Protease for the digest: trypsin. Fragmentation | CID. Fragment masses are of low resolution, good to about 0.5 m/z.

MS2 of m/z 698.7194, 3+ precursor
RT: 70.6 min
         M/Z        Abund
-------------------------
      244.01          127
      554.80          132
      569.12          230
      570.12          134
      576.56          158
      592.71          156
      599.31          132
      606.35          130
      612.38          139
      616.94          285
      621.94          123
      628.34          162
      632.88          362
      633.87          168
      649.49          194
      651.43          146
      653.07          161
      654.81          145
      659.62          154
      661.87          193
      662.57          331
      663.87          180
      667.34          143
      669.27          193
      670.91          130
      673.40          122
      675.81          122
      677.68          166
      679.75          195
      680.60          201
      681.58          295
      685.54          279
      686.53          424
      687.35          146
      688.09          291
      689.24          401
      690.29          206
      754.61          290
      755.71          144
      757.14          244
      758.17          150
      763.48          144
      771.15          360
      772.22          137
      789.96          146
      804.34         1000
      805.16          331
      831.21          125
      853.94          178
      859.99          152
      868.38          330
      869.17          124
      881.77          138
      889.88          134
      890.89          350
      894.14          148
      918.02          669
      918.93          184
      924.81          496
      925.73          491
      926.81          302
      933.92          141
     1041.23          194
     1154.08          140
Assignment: AIEIAAGELIAVATPGEVNQK
Estimated probability: 0.90
Could also be: -
Chemical formula: C92H156N24O31; Calculated monoisotopic mass: 2093.1368 Da; Explained intensity: 22%; Cleavages seen: 6 of 20; Neutral mass: 2093.136 Da; Residues the ladder does not order: A1-E3, I4-A6, G7-L9, I10-T14, P15-G16, V18-K21
Fragment matches: 616.94 (y5), 771.15 (y7), 763.48 (y15 2+), 890.89 (y18 2+), 569.12 (b6), 868.38 (b9), 662.57 (b14 2+), 804.34 (b17 2+), 772.22 (y7 13C)